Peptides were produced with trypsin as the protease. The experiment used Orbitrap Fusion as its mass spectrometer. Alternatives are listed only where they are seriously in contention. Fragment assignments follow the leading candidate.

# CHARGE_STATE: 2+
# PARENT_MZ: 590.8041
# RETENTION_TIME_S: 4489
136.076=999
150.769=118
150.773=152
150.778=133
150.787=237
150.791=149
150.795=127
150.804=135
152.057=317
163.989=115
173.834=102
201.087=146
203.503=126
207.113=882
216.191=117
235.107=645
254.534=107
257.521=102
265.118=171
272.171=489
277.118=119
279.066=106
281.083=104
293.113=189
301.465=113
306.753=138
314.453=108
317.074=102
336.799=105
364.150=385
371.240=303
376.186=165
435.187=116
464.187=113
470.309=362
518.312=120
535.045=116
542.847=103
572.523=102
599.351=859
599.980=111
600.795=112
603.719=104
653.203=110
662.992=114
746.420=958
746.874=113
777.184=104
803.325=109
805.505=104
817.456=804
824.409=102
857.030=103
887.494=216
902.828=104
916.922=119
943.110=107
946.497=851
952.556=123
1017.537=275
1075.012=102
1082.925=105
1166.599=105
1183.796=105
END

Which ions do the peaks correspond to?
272.171 is y2+ +PR | 371.240 is y3+ +V | 470.309 is y4+ +V | 599.351 is y5+ +E | 746.420 is y6+ +F | 817.456 is y7+ +A | 946.497 is y8+ +E | 1017.537 is y9+ +A | 235.107 is b2+ +YA | 364.150 is b3+ +E | 435.187 is b4+ +A | 207.113 is a2+ | 201.087 is internal AE | 277.118 is internal FE | 376.186 is internal FEV | 136.076 is immonium Y

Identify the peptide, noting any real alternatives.
YAEAFEVVPR
Posterior probability: 0.99

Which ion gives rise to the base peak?
m/z 136.076 is labelled immonium Y, which refers to the immonium ion of tyrosine.